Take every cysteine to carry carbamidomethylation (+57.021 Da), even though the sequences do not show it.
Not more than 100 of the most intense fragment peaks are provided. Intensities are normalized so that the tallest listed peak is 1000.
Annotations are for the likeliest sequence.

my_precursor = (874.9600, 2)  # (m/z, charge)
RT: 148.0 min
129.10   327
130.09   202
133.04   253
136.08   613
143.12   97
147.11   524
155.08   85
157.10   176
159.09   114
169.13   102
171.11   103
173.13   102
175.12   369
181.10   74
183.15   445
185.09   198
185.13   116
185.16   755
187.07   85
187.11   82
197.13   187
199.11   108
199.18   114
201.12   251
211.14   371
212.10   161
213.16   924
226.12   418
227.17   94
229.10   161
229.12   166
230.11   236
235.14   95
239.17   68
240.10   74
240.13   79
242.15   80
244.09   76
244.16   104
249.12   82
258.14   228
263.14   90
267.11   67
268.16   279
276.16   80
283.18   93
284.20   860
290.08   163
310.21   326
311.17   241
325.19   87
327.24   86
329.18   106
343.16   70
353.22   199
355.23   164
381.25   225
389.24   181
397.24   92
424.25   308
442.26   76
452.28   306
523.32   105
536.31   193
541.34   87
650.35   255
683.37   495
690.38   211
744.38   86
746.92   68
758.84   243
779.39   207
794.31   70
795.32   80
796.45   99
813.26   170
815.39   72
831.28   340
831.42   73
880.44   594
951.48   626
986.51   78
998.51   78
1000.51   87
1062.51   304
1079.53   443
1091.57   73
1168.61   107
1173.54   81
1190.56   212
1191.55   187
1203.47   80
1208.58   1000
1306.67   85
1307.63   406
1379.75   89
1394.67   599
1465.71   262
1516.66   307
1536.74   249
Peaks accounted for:
y1-H2O 129.10
y1-NH3 130.09
y1 147.11
internal LA 185.13
a2 185.16
internal SV 187.11
internal VE-CO 201.12
internal AAS-H2O 212.10
b2 213.16
internal VE 229.12
internal AAS 230.11
internal Q[Deamidated]N 244.09
y2-H2O 258.14
y2 276.16
b3 284.20
a4 327.24
internal AASV 329.18
b4 355.23
y3 389.24
b5-H2O 424.25
b5 442.26
b6-H2O 523.32
y4 536.31
b6 541.34
y5 650.35
y6 779.39
y7 880.44
y8 951.48
y9-NH3 1062.51
y9 1079.53
y10-H2O 1190.56
y10-NH3 1191.55
y10 1208.58
y11 1307.63
y12 1394.67
y13 1465.71
y14 1536.74
Matches:
- VLAASVEQATQ[Deamidated]NFLEK - 0.95
Modified residues: deamidation on Q11
Formula: C77H125N19O27
Calculated monoisotopic mass: 1747.8992 Da
Mass error: +3.6 ppm
Share of listed intensity explained: 53%
Cleavages seen: 14 of 15
Taxon: Homo sapiens
Residues the ladder does not order: V1-L2

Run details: The sample was prepared from Homo sapiens. Sample details: material: cultured cells; medium: RPMI 1640 with 10% fetal calf serum. Fragmentation used: HCD.